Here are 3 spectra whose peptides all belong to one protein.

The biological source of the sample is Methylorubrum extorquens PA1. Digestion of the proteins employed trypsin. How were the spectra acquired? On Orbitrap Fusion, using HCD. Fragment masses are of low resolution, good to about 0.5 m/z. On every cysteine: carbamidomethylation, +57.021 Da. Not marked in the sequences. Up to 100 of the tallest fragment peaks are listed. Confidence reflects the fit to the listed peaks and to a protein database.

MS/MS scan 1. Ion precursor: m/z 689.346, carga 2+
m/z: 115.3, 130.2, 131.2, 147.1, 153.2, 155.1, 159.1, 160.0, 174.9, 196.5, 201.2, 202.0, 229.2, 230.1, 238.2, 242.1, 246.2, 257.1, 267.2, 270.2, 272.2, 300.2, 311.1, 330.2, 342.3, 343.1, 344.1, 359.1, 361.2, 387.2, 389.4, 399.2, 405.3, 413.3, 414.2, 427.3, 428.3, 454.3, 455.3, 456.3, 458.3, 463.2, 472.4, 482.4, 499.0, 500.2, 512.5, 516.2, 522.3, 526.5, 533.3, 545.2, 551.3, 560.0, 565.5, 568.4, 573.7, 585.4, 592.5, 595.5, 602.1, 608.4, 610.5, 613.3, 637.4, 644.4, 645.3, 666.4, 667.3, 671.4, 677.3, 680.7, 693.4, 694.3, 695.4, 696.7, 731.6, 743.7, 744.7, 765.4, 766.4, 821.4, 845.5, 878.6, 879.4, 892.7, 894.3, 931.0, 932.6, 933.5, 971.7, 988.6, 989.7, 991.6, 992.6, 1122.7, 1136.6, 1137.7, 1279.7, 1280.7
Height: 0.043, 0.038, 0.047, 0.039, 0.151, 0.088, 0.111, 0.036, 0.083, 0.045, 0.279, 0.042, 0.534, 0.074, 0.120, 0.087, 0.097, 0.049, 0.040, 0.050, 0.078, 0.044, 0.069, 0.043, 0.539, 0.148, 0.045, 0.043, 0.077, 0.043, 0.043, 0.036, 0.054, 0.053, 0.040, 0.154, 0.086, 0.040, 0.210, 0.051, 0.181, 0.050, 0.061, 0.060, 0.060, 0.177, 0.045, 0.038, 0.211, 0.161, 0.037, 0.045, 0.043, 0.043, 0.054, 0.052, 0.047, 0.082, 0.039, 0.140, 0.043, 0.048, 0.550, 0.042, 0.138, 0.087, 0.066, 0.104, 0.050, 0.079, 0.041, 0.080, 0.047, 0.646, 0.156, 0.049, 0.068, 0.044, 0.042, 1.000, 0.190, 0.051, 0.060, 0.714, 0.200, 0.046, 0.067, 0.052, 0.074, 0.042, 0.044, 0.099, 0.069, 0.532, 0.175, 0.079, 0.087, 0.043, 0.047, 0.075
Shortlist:
1. GTPMLLAGDEFAR, 99%
Peak annotations: 246.2 (y2), 522.3 (y4), 637.4 (y5), 694.3 (y6), 765.4 (y7), 878.6 (y8), 991.6 (y9), 1122.7 (y10), 610.5 (y11 2+), 159.1 (b2), 387.2 (b4), 500.2 (b5), 229.2 (y2-NH3), 238.2 (b3-H2O), 482.4 (b5-H2O), 666.4 (b7-H2O), 131.2 (a2), 472.4 (a5), 680.7 (prec-H2O 2+), 667.3 (b7-H2O isotope), 695.4 (y6 isotope), 766.4 (y7 isotope), 879.4 (y8 isotope), 992.6 (y9 isotope)

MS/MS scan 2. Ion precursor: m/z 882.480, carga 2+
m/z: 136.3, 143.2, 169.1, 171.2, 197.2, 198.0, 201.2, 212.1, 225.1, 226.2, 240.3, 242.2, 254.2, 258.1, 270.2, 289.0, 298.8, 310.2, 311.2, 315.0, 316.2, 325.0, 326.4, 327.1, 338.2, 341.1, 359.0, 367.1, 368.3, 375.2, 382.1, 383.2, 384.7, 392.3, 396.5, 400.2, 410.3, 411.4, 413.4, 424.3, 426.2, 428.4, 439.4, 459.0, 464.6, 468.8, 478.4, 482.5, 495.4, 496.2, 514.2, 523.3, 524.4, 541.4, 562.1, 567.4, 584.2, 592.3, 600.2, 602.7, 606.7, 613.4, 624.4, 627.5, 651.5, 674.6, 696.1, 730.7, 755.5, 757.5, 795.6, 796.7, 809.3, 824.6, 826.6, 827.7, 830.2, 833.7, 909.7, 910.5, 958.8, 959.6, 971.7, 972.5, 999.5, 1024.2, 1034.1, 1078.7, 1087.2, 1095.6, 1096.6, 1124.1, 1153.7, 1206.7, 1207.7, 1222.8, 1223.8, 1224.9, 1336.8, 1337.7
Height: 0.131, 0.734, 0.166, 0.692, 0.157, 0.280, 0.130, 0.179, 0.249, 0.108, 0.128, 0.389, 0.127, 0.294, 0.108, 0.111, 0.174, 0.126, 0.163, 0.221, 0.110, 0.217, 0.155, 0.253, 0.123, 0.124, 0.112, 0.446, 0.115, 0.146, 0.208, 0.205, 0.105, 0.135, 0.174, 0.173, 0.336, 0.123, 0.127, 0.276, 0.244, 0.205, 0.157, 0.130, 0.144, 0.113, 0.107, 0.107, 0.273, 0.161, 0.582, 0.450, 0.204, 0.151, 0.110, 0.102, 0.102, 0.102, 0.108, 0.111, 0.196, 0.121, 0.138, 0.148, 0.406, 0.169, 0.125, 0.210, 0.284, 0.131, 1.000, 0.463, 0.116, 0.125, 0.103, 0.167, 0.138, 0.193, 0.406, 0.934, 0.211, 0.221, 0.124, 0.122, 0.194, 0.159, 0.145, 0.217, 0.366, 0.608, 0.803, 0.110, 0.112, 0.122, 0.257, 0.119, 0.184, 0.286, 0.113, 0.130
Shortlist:
1. GLVGTIQWNPALFGYK, 99%
Peak annotations: 310.2 (y2), 367.1 (y3), 514.2 (y4), 627.5 (y5), 795.6 (y7), 909.7 (y8), 1095.6 (y9), 1223.8 (y10), 1336.8 (y11), 171.2 (b2), 270.2 (b3), 327.1 (b4), 428.4 (b5), 541.4 (b6), 1206.7 (y10-NH3), 410.3 (b5-H2O), 523.3 (b6-H2O), 651.5 (b7-H2O), 143.2 (a2), 242.2 (a3), 411.4 (b5-H2O isotope), 524.4 (b6-H2O isotope), 796.7 (y7 isotope)

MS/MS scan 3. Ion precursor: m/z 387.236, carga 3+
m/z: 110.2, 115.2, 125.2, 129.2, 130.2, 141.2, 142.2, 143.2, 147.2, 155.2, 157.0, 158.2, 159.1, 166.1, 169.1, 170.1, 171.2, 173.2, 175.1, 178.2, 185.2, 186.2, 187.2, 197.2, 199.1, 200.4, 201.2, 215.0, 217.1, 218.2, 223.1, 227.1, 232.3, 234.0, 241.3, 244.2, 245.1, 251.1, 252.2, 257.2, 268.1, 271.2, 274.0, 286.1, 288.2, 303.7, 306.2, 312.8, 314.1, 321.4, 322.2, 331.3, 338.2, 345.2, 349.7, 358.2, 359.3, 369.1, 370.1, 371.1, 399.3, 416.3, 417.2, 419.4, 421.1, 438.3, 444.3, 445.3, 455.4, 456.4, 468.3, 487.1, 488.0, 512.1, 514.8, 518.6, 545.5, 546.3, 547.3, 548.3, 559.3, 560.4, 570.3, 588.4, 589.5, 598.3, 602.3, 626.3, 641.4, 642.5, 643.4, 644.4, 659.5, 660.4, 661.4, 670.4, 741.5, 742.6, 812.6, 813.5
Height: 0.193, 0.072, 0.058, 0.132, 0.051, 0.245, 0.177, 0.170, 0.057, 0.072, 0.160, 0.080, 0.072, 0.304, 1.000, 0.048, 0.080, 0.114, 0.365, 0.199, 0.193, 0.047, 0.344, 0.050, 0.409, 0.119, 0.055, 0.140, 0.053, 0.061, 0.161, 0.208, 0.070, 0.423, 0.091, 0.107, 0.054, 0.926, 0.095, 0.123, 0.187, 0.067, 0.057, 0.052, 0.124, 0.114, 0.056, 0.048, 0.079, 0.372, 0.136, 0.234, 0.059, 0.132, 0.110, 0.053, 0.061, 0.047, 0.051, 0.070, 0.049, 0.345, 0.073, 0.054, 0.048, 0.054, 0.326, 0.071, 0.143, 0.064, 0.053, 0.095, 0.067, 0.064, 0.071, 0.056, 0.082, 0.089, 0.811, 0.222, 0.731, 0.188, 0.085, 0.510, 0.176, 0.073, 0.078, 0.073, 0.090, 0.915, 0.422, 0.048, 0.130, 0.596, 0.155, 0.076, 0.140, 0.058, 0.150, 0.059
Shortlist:
1. LHPAVPEKLR, 99%
Peak annotations: 175.1 (y1), 288.2 (y2), 416.3 (y3), 545.5 (y4), 642.5 (y5), 215.0 (y5 3+), 741.5 (y6), 812.6 (y7), 455.4 (y8 2+), 251.1 (b2), 419.4 (b4), 157.0 (y1-H2O), 223.1 (a2), 110.2 (imm H), 417.2 (y3 isotope), 643.4 (y5 isotope), 742.6 (y6 isotope), 813.5 (y7 isotope)

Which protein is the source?
Glycogen debranching enzyme (glgX, A0A1S1P9I3).

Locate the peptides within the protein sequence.
GLVGTIQWNPALFGYK (116-131), LHPAVPEKLR (187-196), GTPMLLAGDEFAR (534-546).

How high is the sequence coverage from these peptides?
The protein has 758 residues and they cover 39 of them (5%).